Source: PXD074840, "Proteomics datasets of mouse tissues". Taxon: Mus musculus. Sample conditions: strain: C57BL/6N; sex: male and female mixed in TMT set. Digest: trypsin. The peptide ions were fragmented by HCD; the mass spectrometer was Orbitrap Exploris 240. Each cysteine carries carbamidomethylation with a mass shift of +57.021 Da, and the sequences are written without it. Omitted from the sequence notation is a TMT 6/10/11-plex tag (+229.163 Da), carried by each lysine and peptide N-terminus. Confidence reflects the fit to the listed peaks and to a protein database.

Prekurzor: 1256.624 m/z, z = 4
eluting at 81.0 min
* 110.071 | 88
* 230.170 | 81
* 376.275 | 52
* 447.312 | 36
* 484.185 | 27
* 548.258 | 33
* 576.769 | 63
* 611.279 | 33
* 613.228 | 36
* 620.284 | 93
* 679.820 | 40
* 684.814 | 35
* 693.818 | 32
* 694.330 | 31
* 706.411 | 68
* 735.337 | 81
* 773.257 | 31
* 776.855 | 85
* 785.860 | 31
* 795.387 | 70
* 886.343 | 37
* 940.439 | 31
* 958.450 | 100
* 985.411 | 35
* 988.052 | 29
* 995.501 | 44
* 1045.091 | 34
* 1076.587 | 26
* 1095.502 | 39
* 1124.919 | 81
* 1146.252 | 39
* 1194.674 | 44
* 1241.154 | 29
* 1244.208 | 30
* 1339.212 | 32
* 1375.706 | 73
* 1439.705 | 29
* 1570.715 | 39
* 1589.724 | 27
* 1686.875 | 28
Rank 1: DYWTYHGSFTTPPCEECIVWLLLKEPM[Oxidation]TVSSDQMAK
ID confidence: fairly high
Mods: oxidation on M27
Formula: C218[13C]12H347N48[15N]3O66S4
Share of listed intensity explained: 68%
Backbone bonds with an ion: 12 of 35
From protein: Carbonic anhydrase 3 (Ca3, P16015)
Location: 189-224
Organism: Mus musculus
Neutral mass: 5022.467 Da
Order not shown by the fragments: D1-T4, T10-L21, L22-E25, P26-V29, S30-D32, Q33-M34
Interpreted peaks: 958.45 = b5+; 620.28 = b8++; 110.07 = immonium H; 230.17 = whole tag; 735.34 = b10-H2O++; 1375.71 = y11-CH4SO+; 795.39 = b4+; 706.41 = y4+; 576.77 = b7++; 376.28 = y1+; 995.50 = y7+; 1095.50 = b6+; 1570.72 = b11-H2O+; 613.23 = PPCEE internal; 447.31 = y2+; 684.81 = b9-H2O++; 548.26 = b6++; 611.28 = b8-H2O++; 693.82 = b9++; 785.86 = b11-H2O++; 940.44 = b5-H2O+; 773.26 = PPCEEC internal; 1439.71 = y11+; 484.19 = PPCE internal; 1076.59 = y15++